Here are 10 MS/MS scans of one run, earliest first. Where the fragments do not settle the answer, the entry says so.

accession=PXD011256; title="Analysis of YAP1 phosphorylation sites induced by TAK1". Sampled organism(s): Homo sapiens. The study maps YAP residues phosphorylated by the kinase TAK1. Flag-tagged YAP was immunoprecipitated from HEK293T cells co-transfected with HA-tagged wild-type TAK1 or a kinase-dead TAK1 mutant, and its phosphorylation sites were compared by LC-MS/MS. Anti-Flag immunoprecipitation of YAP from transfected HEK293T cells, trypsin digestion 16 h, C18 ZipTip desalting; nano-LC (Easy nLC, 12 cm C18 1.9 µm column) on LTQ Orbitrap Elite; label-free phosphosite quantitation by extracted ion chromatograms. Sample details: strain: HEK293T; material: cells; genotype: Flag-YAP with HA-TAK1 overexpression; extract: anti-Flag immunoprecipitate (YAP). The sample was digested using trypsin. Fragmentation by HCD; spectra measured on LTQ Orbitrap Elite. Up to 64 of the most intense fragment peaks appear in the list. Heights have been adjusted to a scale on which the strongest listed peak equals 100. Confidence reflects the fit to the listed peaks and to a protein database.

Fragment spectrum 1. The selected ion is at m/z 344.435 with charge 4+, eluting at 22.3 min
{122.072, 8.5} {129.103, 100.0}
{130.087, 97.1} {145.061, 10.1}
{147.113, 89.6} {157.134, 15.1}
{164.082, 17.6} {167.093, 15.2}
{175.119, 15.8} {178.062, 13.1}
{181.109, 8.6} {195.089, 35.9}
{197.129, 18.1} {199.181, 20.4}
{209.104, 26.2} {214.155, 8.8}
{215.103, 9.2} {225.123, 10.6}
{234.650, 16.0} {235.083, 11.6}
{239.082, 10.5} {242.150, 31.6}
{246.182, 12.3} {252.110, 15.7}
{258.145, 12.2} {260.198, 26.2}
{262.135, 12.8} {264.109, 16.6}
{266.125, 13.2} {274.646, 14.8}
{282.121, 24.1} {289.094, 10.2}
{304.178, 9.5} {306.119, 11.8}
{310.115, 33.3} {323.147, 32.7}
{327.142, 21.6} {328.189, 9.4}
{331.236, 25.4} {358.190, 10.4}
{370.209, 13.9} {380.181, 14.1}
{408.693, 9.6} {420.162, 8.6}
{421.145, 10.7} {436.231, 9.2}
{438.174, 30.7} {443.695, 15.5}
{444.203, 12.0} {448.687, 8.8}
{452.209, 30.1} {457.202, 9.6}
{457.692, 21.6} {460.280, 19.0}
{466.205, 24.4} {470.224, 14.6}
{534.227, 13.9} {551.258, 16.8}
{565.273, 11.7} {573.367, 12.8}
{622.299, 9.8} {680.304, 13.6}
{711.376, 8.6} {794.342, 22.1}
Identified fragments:
mz,ion
147.113,y1 +K
260.198,y2 +L
331.236,y3 +A
234.650,y4^2 +H
711.376,y6 +EN
551.258,b5
129.103,y1-H2O
130.087,y1-NH3
534.227,b5-NH3
258.145,a3
310.115,internal N(deam)GH
323.147,internal GHQ
436.231,internal GHQL
438.174,internal N(deam)GHQ
Ranking:
1. LN(deam)GHQLENHALK (confidence 0.90)
PTMs: deamidation on N2 | Intensity explained: 40% | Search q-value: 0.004 | From protein: Insulin-like growth factor 2 mRNA-binding protein 1 (IGF2BP1, Q9NZI8) | Protein positions: 139-150 | Neutral mass: 1373.711 Da

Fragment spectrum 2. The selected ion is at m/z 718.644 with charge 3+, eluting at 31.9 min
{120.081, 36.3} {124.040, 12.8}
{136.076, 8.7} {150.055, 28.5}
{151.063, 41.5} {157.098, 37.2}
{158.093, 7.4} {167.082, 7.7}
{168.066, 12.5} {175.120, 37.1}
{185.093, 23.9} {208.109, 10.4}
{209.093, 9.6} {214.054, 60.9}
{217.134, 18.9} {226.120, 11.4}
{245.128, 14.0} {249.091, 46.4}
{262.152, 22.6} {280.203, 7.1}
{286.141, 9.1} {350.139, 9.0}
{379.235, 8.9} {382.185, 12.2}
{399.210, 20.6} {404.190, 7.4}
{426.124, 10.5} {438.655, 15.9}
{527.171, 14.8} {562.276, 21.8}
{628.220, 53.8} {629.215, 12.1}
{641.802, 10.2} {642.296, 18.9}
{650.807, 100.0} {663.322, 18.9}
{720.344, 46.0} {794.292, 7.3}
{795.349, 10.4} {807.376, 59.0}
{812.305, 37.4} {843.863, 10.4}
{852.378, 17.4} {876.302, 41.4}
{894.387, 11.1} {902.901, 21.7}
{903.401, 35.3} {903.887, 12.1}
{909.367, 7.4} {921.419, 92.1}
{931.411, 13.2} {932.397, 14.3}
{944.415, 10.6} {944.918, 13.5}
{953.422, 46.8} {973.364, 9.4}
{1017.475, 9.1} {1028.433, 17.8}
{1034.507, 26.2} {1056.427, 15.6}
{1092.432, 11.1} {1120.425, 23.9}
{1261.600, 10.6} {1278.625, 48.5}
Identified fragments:
mz,ion
175.120,y1 +R
262.152,y2 +S
399.210,y3 +H
562.276,y4 +Y
663.322,y5 +T
720.344,y6 +G
807.376,y7 +S
404.190,y7^2
921.419,y8 +N
1034.507,y9 +L
1278.625,y11 +PF
795.349,y14^2 +SSD(na)
852.378,y15^2 +N
902.901,y16^2 +T
953.422,y17^2 +T
249.091,b2 +TM(ox)
350.139,b3 +T
876.302,b8
973.364,b9 +P
1120.425,b10 +F
158.093,y1-NH3
245.128,y2-NH3
382.185,y3-NH3
903.401,y8-H2O
1017.475,y9-NH3
1261.600,y11-NH3
843.863,y15-NH3^2
894.387,y16-NH3^2
944.415,y17-H2O^2
944.918,y17-NH3^2
185.093,b2-CH4SO
286.141,b3-CH4SO
812.305,b8-CH4SO
1056.427,b10-CH4SO
1092.432,a10
426.124,internal NSSD(na)
120.081,imm F
136.076,imm Y
Ranking:
1. TM(ox)TTNSSDPFLNSGTYHSR plus a sodium ion in place of a proton (+21.982 Da), site not determined (confidence 0.90)
From protein: Transcriptional coactivator YAP1 (YAP1, P46937) | Protein positions: 376-394 | Neutral mass: 2152.910 Da

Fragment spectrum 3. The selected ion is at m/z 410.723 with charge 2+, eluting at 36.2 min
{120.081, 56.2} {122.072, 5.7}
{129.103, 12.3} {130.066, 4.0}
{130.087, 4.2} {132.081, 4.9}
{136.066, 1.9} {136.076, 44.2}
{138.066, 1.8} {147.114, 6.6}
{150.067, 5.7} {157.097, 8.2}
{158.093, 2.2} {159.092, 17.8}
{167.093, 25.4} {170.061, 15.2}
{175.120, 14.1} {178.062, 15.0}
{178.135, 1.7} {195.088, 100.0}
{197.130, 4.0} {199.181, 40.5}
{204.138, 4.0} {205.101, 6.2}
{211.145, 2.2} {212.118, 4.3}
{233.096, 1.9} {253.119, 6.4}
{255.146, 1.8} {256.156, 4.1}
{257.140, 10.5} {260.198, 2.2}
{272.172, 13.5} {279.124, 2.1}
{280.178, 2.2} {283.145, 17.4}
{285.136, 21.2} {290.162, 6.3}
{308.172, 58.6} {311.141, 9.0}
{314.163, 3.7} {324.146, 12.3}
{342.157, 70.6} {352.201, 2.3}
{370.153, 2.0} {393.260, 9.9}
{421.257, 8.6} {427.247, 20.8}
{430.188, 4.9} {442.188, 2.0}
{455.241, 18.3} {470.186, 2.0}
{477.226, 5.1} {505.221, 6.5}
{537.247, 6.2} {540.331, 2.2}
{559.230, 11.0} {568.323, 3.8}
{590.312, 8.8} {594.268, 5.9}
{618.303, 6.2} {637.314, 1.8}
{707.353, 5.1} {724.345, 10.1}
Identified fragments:
mz,ion
253.119,y2 +YA
537.247,y4 +HF
594.268,y5 +G
707.353,y6 +I
421.257,b4
568.323,b5 +F
199.181,a2
393.260,a4
540.331,a5
308.172,internal IGH
342.157,internal GHF
455.241,internal IGHF
505.221,internal GHFY
120.081,imm F
136.076,imm Y
Ranking:
1. IIGHFYA (confidence 0.80)
Neutral mass: 819.431 Da

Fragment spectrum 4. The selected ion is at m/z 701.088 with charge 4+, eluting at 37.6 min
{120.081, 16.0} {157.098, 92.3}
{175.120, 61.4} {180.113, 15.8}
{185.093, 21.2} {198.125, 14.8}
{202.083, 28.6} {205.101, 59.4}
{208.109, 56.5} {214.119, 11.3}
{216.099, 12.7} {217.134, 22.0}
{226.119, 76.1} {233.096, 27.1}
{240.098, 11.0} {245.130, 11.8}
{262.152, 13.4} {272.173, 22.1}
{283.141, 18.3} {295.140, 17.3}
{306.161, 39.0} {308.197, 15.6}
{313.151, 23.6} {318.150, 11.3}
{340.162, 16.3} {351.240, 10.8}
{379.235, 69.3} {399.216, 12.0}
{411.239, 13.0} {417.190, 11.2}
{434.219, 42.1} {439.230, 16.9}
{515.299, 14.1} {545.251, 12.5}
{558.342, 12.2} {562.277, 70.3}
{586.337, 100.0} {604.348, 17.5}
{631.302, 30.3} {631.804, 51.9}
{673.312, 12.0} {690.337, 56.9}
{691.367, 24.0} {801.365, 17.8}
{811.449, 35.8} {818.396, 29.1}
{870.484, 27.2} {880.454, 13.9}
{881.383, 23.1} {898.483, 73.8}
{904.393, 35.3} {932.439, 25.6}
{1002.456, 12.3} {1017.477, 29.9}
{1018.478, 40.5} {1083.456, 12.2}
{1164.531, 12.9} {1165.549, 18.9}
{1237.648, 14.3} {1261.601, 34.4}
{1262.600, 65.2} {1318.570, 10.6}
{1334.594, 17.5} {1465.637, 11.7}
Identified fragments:
mz,ion
175.120,y1 +R
306.161,y2 +M
434.219,y3 +Q
562.277,y4 +Q
690.337,y5 +Q
818.396,y6 +Q
932.439,y7 +N
1334.594,y12
1465.637,y13 +M
226.119,b2 +QP
604.348,b6
898.483,b9 +PQS(-h2o)
1237.648,b13
417.190,y3-NH3
545.251,y4-NH3
673.312,y5-NH3
801.365,y6-NH3
1002.456,y8-NH3
208.109,b2-H2O
515.299,b5-H2O
586.337,b6-H2O
811.449,b8-H2O
198.125,a2
870.484,a9
157.098,internal GV
202.083,internal SN
214.119,internal GGV
283.141,internal PQG
295.140,internal PQS(-h2o)
308.197,internal PPL
340.162,internal PQGG
379.235,internal PPLA
439.230,internal PQGGV
Ranking:
1. QPPPLAPQS(-h2o)PQGGVMGGSNSNQQQQMR (confidence 0.70)
2. QPPPLAPQSPQGGVMGGS(-h2o)NSNQQQQMR (confidence 0.05)
Neutral mass: 2800.323 Da

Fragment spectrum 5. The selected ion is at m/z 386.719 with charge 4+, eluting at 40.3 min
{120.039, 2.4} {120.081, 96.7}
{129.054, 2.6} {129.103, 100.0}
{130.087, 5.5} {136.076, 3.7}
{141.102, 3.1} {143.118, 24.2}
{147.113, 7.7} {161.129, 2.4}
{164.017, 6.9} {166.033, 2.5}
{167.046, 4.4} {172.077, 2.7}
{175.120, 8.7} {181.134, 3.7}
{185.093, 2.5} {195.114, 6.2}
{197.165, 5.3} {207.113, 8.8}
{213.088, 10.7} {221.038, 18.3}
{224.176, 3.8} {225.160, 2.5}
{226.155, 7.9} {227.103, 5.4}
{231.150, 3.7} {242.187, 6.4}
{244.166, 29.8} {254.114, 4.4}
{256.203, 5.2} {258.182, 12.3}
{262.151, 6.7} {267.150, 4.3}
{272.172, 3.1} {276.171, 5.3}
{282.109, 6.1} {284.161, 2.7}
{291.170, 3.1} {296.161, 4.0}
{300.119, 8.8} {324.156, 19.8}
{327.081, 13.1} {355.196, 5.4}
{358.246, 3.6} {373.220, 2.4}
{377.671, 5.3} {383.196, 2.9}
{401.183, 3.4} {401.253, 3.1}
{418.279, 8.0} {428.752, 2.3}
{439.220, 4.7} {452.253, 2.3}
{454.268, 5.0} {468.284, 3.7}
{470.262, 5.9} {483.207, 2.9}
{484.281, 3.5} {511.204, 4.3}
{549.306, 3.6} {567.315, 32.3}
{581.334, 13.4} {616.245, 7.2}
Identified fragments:
mz,ion
147.113,y1 +K
244.166,y2 +P
470.262,y4 +PE
567.315,y5 +P
284.161,y5^2
428.752,y7^2 +FK(me)
242.187,b2 +KL
454.268,b4 +PD
129.103,y1-H2O
130.087,y1-NH3
226.155,y2-H2O
355.196,y3-H2O
452.253,y4-H2O
549.306,y5-H2O
224.176,b2-H2O
225.160,b2-NH3
262.151,b5-H2O^2
282.109,internal PDS-H2O
300.119,internal PDS
324.156,internal PPE
120.081,imm F
Ranking:
1. KLPDSFFK(me)PPEPK (confidence 0.75)
2. KLPD(me)SFFKPPEPK (confidence 0.10)
From protein: Transcriptional coactivator YAP1 (YAP1, P46937) | Protein positions: 90-102 | Neutral mass: 1542.847 Da

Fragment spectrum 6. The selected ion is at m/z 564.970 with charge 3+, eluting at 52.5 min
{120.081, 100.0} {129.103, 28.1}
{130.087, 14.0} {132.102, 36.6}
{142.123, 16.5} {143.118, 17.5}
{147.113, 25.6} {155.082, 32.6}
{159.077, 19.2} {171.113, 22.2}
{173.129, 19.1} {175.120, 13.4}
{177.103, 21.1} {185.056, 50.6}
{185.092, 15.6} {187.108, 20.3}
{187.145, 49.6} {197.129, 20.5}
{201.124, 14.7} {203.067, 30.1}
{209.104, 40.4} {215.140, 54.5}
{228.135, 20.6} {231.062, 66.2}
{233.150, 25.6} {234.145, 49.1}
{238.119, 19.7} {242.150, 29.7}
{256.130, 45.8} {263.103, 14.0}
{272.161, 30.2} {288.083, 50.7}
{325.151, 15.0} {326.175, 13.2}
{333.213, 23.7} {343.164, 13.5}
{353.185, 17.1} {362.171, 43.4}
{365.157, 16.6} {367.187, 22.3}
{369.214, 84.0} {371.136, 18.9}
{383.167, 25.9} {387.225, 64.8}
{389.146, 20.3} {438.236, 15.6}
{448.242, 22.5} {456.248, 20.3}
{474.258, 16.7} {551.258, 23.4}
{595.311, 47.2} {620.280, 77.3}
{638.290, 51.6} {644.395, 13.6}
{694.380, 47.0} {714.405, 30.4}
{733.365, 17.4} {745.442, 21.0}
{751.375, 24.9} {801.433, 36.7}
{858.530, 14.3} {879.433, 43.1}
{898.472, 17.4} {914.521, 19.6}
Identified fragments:
mz,ion
132.102,y1 +L
233.150,y2 +T
387.225,y4 +PG
474.258,y5 +S
209.104,b2 +AH
383.167,b4 +SS
551.258,b6 +PA
638.290,b7 +S
751.375,b8 +L
879.433,b9 +Q
215.140,y2-H2O
272.161,y3-H2O
369.214,y4-H2O
456.248,y5-H2O
365.157,b4-H2O
620.280,b7-H2O
733.365,b8-H2O
367.187,b8-H2O^2
228.135,internal GAV
238.119,internal SPA-H2O
242.150,internal LGA
256.130,internal SPA
343.164,internal SSPA
Ranking:
1. AHSSPASLQLGAVSPGTL (confidence 0.99)
PTMs: none | Intensity explained: 41% | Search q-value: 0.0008 | From protein: Transcriptional coactivator YAP1 (YAP1, P46937) | Protein positions: 125-142 | Neutral mass: 1691.888 Da

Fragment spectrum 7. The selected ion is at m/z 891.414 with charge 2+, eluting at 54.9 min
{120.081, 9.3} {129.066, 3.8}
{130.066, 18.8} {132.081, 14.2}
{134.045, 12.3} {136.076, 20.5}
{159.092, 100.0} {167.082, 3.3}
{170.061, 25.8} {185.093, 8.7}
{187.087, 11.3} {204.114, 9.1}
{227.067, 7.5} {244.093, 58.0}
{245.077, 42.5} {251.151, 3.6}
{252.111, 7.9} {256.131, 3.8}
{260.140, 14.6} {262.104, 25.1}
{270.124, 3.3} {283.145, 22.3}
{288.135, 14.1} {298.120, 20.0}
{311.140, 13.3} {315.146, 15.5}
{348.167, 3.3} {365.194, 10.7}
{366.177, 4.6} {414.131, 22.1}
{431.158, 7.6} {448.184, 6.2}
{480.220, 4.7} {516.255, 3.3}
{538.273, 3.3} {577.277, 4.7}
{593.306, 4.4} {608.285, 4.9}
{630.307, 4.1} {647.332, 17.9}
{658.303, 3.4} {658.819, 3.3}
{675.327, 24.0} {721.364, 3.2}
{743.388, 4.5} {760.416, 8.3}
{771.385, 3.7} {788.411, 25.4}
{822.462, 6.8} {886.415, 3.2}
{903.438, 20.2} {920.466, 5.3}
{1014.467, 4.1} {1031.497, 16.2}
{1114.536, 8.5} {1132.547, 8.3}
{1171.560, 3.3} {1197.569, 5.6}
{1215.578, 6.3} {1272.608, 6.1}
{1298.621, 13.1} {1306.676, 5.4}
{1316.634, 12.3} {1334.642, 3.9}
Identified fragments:
mz,ion
134.045,y1 +D
262.104,y2 +Q
448.184,y3 +W
311.140,b2 +YF
538.273,b4 +LN
675.327,b5 +H
788.411,b6 +I
903.438,b7 +D
1031.497,b8 +Q
516.255,b8^2
1132.547,b9 +T
1334.642,b11 +TT
244.093,y2-H2O
245.077,y2-NH3
431.158,y3-NH3
658.303,b5-NH3
771.385,b6-NH3
886.415,b7-NH3
1014.467,b8-NH3
1114.536,b9-H2O
1215.578,b10-H2O
1316.634,b11-H2O
658.819,b11-H2O^2
283.145,a2
647.332,a5
760.416,a6
251.151,internal HI
252.111,internal NH
260.140,internal TW-CO
270.124,internal TW-H2O
288.135,internal TW
315.146,internal WQ
365.194,internal LNH
366.177,internal HID
480.220,internal NHID
120.081,imm F
136.076,imm Y
159.092,imm W
Ranking:
1. YFLNHIDQTTTWQD (confidence 0.99)
PTMs: none | Intensity explained: 72% | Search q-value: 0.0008 | From protein: Transcriptional coactivator YAP1 (YAP1, P46937) | Protein positions: 188-201 | Neutral mass: 1780.813 Da

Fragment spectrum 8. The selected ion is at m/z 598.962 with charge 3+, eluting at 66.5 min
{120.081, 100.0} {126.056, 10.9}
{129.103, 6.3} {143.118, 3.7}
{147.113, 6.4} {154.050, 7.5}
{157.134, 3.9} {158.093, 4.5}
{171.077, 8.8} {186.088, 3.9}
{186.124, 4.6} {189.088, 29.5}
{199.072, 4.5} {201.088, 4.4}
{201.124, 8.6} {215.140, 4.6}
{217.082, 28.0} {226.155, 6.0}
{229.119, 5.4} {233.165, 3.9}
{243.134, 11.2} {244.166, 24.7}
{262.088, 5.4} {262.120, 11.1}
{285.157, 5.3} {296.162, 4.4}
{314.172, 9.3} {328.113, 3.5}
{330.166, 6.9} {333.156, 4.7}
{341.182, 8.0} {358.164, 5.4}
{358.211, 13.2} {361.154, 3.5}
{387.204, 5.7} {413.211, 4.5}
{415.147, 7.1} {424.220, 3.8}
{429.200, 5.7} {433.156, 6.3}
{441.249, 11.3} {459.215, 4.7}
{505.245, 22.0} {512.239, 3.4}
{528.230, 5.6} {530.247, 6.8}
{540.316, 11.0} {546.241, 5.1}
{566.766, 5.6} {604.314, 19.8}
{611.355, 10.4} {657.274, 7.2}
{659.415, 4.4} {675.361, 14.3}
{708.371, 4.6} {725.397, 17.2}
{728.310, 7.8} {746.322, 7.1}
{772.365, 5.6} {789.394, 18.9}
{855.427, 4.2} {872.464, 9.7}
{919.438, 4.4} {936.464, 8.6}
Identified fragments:
mz,ion
147.113,y1 +K
244.166,y2 +P
358.211,y3 +N
505.245,y4 +M(ox)
604.314,y5 +V
789.394,y7 +NA
936.464,y8 +F
217.082,b2 +SE
433.156,b4 +TD
546.241,b5 +L
746.322,b7 +EA
129.103,y1-H2O
226.155,y2-H2O
341.182,y3-NH3
441.249,y4-CH4SO
540.316,y5-CH4SO
611.355,y6-CH4SO
725.397,y7-CH4SO
772.365,y7-NH3
872.464,y8-CH4SO
919.438,y8-NH3
199.072,b2-H2O
415.147,b4-H2O
528.230,b5-H2O
657.274,b6-H2O
728.310,b7-H2O
189.088,a2
158.093,internal NA-CO
186.088,internal NA
201.088,internal EA
201.124,internal DL-CO
215.140,internal LE-CO
229.119,internal DL
243.134,internal LE
262.088,internal M(ox)N
262.120,internal FN
285.157,internal NAV
296.162,internal LEA-H2O
314.172,internal LEA
330.166,internal TDL
333.156,internal FNA
358.164,internal DLE
361.154,internal VM(ox)N
429.200,internal DLEA
120.081,imm F
Ranking:
1. SETDLEALFNAVM(ox)NPK (confidence 0.99)
PTMs: oxidation on M13 | Intensity explained: 83% | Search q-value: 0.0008 | From protein: Transcriptional coactivator YAP1 (YAP1, P46937) | Protein positions: 61-76 | Neutral mass: 1793.864 Da

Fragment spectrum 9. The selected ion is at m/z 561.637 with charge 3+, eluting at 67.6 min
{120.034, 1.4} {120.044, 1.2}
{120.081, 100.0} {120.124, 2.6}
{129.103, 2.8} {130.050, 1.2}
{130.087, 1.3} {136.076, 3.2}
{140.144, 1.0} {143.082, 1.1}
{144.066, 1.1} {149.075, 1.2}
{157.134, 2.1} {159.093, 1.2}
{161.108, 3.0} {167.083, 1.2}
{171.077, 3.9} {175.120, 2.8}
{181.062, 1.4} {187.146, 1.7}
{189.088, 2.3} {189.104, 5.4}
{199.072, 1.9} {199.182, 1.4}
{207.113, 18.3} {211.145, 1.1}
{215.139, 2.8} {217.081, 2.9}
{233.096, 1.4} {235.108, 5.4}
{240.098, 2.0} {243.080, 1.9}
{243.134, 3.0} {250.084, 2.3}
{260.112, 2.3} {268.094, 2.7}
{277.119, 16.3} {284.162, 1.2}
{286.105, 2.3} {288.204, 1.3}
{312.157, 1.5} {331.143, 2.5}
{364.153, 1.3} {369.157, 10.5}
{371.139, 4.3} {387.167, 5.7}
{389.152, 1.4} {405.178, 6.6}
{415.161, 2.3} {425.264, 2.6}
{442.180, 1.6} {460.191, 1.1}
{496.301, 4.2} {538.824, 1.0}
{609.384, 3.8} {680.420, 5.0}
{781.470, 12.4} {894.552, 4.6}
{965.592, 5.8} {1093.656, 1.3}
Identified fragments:
mz,ion
175.120,y1 +R
288.204,y2 +L
425.264,y3 +H
496.301,y4 +A
609.384,y5 +L
680.420,y6 +A
781.470,y7 +T
894.552,y8 +I
965.592,y9 +A
1093.656,y10 +Q
217.081,b2 +N(deam)T
199.072,b2-H2O
312.157,b3-H2O
442.180,b4-NH3
189.088,a2
Ranking:
1. N(deam)TIEMQAITALAHLR (confidence 0.95)
PTMs: deamidation on N1 | Intensity explained: 18% | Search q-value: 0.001 | From protein: GTP-binding protein 4 (GTPBP4, Q9BZE4) | Protein positions: 234-248 | Neutral mass: 1681.889 Da

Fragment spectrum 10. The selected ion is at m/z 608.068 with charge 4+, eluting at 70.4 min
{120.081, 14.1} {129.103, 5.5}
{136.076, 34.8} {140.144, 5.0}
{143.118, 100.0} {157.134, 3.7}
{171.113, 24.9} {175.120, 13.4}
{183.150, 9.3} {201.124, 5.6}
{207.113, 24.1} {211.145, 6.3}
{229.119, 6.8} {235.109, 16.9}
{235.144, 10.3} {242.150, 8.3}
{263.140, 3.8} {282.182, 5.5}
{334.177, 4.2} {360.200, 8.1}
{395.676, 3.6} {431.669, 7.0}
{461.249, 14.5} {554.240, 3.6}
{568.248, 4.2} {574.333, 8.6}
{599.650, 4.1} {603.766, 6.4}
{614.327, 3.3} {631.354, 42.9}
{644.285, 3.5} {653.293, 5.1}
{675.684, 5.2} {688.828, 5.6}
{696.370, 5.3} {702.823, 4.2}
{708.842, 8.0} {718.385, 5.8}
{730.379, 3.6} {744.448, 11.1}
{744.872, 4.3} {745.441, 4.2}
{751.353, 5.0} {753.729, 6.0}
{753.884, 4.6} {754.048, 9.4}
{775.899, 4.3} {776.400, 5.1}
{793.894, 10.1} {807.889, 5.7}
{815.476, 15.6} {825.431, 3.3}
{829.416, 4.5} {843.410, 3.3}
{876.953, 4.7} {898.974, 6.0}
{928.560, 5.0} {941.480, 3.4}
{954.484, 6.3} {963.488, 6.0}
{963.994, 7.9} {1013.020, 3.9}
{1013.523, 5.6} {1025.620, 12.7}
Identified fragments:
mz,ion
175.120,y1 +R
360.200,y3 +GQ
461.249,y4 +T
574.333,y5 +L
631.354,y6 +G
815.476,y8 +AI
928.560,y9 +L
1025.620,y10 +P
775.899,y15^2
825.431,y16^2 +V
898.974,y17^2 +F
963.488,y18^2 +E
1013.020,y19^2 +V
171.113,b2 +GI
242.150,b3 +A
614.327,y6-NH3
954.484,y18-H2O^2
143.118,a2
183.150,internal PL-CO
201.124,internal VE-CO
207.113,internal AY-CO
211.145,internal PL
229.119,internal VE
235.109,internal AY
235.144,internal YV-CO
263.140,internal YV
282.182,internal PLA
334.177,internal AYV
120.081,imm F
136.076,imm Y
776.400,y15^2 13C
963.994,y18^2 13C
1013.523,y19^2 13C
Ranking:
1. GIAYVEFVDVSSVPLAIGLTGQR + a calcium ion in place of two protons (+37.947 Da) (site open) (confidence 0.90)
From protein: RNA-binding protein 39 (RBM39, Q14498) | Protein positions: 195-217 | Neutral mass: 2428.243 Da